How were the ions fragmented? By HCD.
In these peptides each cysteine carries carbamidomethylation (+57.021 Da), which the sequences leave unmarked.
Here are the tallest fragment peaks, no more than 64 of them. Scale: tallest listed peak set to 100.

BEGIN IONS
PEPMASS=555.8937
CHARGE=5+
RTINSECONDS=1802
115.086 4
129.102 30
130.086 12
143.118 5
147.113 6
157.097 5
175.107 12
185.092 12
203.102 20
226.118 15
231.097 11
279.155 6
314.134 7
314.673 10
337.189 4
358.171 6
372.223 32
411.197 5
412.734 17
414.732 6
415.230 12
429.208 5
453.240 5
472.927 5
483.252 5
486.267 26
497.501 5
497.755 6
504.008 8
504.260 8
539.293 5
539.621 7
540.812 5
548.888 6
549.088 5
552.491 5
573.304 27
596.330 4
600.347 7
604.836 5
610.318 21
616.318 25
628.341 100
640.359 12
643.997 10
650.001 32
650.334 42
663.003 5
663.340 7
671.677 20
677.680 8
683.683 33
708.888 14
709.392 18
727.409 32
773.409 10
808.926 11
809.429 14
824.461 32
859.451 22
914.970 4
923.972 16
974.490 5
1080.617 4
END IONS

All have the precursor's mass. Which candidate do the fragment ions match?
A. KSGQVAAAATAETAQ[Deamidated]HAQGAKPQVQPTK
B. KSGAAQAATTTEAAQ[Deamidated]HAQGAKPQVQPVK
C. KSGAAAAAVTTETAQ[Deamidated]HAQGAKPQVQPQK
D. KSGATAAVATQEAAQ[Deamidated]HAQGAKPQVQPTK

C

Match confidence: confident
Peaks accounted for: 129.102 y1-H2O, 130.086 y1-NH3, 147.113 y1, 175.107 int. TT-CO, 185.092 int. TT-H2O, 203.102 int. TT, 226.118 int. PQ, 231.097 int. TE, 279.155 b7++, 314.673 b8++, 372.223 y3, 412.734 y7++, 414.732 b10++, 415.230 b5, 472.927 y13+++, 483.252 y4-NH3, 486.267 b6, 539.293 b7-H2O, 539.621 y15+++, 540.812 y10++, 552.491 p-NH3^5, 573.304 y16+++, 596.330 y11-NH3++, 600.347 a8, 604.836 y11++, 616.318 y17+++, 628.341 b8, 640.359 y12++, 650.001 y18+++, 650.334 y18+++ iso1, 683.683 b22+++, 708.888 y13++, 709.392 b9-H2O, 727.409 b9, 773.409 y14++, 808.926 y15++, 809.429 y15++ iso1, 824.461 y7, 859.451 y16++, 914.970 y17-H2O++, 923.972 y17++, 974.490 y18++, 1080.617 y10